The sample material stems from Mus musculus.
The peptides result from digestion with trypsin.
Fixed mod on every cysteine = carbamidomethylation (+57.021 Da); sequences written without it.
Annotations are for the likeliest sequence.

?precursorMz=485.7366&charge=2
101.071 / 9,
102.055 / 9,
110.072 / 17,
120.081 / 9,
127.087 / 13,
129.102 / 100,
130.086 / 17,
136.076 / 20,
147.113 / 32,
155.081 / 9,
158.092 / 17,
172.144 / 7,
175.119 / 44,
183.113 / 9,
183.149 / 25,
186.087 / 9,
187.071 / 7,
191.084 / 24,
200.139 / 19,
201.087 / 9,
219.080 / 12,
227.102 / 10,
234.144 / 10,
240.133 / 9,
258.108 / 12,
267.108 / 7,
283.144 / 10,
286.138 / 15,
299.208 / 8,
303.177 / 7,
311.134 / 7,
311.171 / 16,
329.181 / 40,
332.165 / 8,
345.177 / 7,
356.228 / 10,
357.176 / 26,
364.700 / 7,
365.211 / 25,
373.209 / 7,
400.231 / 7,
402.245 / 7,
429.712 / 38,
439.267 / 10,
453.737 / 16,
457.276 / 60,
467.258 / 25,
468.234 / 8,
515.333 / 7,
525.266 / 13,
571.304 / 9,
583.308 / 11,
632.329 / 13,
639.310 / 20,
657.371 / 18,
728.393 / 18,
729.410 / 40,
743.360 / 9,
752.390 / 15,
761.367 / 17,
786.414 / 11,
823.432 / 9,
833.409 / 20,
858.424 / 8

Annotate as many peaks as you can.
ion	m/z
y1 +K	147.113
y2 +S	234.144
y4 +YQ	525.266
y5 +N	639.310
y6 +L	752.390
y7 +A	823.432
b2 +M[+15.9949]A	219.080
b3 +L	332.165
y1-H2O	129.102
y1-NH3	130.086
y3-NH3	345.177
b2-CH4SO	155.081
a2	191.084
precursor-CH4SO^2	453.737
Q immonium	101.071
Y immonium	136.076

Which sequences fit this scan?
M[+15.9949]ALNYQSK, 99%

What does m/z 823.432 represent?
Peak at m/z 823.432, assigned y7: the last 7 residues (ALNYQSK), charge 1+.

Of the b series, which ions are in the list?
b2 and b3.